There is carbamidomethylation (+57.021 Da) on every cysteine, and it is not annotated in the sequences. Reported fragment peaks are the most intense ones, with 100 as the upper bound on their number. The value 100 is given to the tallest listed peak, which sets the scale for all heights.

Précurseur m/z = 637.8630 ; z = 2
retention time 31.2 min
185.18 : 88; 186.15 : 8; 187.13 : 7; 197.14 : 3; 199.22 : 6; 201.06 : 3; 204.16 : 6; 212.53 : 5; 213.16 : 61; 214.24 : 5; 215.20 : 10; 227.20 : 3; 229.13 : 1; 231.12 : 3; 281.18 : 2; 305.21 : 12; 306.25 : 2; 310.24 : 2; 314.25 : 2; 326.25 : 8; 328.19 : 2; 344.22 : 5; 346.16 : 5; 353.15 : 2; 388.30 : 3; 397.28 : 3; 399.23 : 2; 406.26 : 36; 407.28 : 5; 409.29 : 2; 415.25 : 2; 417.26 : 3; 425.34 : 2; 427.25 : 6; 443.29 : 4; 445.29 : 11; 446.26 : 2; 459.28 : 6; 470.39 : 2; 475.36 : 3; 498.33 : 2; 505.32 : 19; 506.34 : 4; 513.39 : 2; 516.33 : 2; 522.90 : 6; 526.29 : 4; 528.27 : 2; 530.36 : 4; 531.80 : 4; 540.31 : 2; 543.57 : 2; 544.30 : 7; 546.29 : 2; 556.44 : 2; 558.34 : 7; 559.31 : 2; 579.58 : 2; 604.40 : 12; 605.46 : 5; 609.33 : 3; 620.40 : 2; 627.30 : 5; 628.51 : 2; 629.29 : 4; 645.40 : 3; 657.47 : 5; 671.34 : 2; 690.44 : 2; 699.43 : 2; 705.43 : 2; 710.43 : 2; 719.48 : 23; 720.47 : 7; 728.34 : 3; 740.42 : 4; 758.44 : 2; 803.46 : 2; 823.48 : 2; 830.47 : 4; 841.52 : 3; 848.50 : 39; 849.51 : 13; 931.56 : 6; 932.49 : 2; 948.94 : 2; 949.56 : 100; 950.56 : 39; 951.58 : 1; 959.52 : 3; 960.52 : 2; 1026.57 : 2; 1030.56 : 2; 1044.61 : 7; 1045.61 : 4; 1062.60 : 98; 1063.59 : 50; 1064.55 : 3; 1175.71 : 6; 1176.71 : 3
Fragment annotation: 204.16 y2 +GK | 305.21 y3 +T | 406.26 y4 +T | 505.32 y5 +V | 604.40 y6 +V | 719.48 y7 +D | 848.50 y8 +E | 949.56 y9 +T | 1062.60 y10 +I | 531.80 y10++ | 1175.71 y11 +I | 213.16 b2 +VI | 326.25 b3 +I | 427.25 b4 +T | 388.30 y4-H2O | 830.47 y8-H2O | 931.56 y9-H2O | 1044.61 y10-H2O | 409.29 b4-H2O | 185.18 a2 | 528.27 a5 | 841.52 a8 | 407.28 y4 M+1 | 506.34 y5 M+1 | 605.46 y6 M+1 | 720.47 y7 M+1 | 849.51 y8 M+1 | 950.56 y9 M+1 | 1063.59 y10 M+1 | 1176.71 y11 M+1
Sequence: VIITEDVVTTGK
Probability correct: 99%
Modified residues: none
Chemical formula: C56H99N13O20
Calculated monoisotopic mass: 1273.7129 Da
Mass error: -1.2 ppm
Share of listed intensity explained: 75%
Bonds covered: 10 of 11

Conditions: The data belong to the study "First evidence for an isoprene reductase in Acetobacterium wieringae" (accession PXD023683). The sample: organism: enrichment culture (Acetobacterium wieringae and Comamonas sp.); material: cells; medium: H2/bicarbonate minimal medium; treatment: isoprene; time: 10 days. Proteins were cut into peptides with trypsin. Spectra were acquired by HCD fragmentation; the instrument was Orbitrap Fusion Lumos. Fragments were measured at unit resolution, so match them within 0.5 m/z.